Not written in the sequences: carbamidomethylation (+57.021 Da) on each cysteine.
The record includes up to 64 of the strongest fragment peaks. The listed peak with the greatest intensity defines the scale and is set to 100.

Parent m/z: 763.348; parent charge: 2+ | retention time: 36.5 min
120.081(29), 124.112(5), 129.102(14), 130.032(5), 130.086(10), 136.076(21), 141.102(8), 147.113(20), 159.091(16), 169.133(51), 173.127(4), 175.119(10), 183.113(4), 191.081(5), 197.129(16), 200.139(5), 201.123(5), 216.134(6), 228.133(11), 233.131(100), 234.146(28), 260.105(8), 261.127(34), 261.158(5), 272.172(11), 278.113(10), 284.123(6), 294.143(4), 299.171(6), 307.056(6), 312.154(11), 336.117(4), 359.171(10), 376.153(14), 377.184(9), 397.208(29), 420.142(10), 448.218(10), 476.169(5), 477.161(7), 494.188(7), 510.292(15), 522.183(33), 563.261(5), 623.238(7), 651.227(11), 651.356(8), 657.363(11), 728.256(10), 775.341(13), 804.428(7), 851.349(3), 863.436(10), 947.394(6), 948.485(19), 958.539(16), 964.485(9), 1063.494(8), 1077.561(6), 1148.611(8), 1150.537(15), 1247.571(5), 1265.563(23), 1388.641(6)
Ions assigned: {"y1+": 147.113, "y2+": 234.146, "y3+": 397.208, "y4+": 510.292, "y5+": 657.363, "y6+": 804.428, "y8+": 948.485, "y10+": 1150.537, "y11+": 1265.563, "b2+": 261.127, "b3+": 376.153, "y1-H2O+": 129.102, "y1-NH3+": 130.086, "y2-H2O+": 216.134, "y11-H2O+": 1247.571, "b2-CH4SO+": 197.129, "b3-CH4SO+": 312.154, "a2+": 233.131, "int(FL)": 261.158, "imm. F": 120.081, "imm. Y": 136.076}
Leading candidate: M[Oxidation]LDSDGSFFLYSK - 0.99
Bonds covered: 9 of 12
Measured neutral mass: 1524.681 Da
Residues the ladder does not order: M1-L2, S4-D5, G6-S7

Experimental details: The sample originates from Homo sapiens. Experimental condition: material: urine; clinical group: healthy; extract: protein fraction (ultrafiltration retentate, digested); fraction: fraction 3-5; method: LC-MS/MS, Q Exactive. The fragments were produced by HCD.